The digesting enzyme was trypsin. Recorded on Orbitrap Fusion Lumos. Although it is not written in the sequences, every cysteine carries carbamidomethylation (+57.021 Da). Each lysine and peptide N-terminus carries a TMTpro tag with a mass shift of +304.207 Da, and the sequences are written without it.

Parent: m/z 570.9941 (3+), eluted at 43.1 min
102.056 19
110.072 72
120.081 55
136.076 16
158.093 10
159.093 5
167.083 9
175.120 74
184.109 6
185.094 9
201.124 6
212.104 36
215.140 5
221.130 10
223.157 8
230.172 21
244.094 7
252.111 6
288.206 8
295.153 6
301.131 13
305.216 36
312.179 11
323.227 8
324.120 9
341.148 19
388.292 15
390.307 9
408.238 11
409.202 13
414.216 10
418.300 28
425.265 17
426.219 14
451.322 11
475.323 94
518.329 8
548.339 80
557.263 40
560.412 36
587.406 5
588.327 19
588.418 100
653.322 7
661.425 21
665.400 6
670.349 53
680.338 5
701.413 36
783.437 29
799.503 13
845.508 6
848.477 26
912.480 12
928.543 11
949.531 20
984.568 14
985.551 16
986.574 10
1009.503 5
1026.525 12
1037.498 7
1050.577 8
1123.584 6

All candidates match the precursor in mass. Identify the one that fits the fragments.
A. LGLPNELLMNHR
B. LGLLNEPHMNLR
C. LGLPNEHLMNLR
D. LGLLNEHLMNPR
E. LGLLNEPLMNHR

Option: A; peptide: LGLPNELLMNHR. The counts of b and y ions that match are 13 for A, 6 for B, 10 for C, 4 for D and 8 for E.

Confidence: confident
Explained peaks:
102.056,immonium E
110.072,immonium H
158.093,y1-NH3+
175.120,y1+
184.109,PN-CO internal
212.104,PN internal
244.094,NE internal
252.111,NH internal
295.153,y2-NH3+
305.216,tag ion
312.179,y2+
341.148,PNE internal
390.307,a1+
409.202,y3-NH3+
418.300,b1+
426.219,y3+
475.323,b2+
557.263,y4+
560.412,a3+
653.322,y5-NH3+
670.349,y5+
783.437,y6+
799.503,b5+
912.480,y7+
928.543,b6+
1009.503,y8-NH3+
1026.525,y8+
1123.584,y9+